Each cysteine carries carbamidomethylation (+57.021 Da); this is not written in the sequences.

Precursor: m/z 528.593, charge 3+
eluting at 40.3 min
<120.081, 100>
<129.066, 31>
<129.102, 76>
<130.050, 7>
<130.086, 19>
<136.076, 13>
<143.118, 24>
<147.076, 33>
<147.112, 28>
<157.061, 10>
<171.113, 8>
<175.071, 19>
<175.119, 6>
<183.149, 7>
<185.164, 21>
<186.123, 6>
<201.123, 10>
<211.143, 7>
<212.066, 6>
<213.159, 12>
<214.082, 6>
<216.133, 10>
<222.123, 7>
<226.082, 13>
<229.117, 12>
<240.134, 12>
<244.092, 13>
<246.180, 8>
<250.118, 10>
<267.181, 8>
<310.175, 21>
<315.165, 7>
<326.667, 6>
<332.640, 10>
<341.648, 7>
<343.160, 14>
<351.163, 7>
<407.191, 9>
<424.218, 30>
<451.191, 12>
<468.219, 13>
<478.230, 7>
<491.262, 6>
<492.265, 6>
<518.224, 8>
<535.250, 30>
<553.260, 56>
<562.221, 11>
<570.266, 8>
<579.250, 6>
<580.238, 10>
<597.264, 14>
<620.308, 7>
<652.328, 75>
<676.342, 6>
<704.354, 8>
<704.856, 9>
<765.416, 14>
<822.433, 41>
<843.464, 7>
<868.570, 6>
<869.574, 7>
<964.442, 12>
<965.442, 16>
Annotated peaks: 147.112 [y1 +K] | 310.175 [y2 +Y] | 424.218 [y3 +N] | 553.260 [y4 +E] | 652.328 [y5 +V] | 326.667 [y5++] | 765.416 [y6 +L] | 822.433 [y7 +G] | 129.102 [y1-H2O] | 130.086 [y1-NH3] | 147.076 [y2-NH3++] | 407.191 [y3-NH3] | 535.250 [y4-H2O] | 240.134 [b2-H2O] | 468.219 [b4-H2O] | 597.264 [b5-H2O] | 143.118 [internal GL-CO] | 171.113 [internal GL] | 185.164 [internal LV-CO] | 201.123 [internal VE-CO] | 213.159 [internal LV] | 226.082 [internal NE-H2O] | 229.117 [internal VE] | 244.092 [internal NE] | 343.160 [internal VEN] | 120.081 [imm F] | 136.076 [imm Y]
Match: Q[Deamidated]KNNEFGLVENYK
ID confidence: uncertain, 40%
Also possible: QKNN[Deamidated]EFGLVENYK (outside chance, 30%); QKN[Deamidated]NEFGLVENYK (outside chance, 25%)
The fragments leave the site open.
Protein: ADP-ribosylation factor-like protein 13B (ARL13B, Q3SXY8)

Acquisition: The material is from Homo sapiens. Fragmentation: HCD.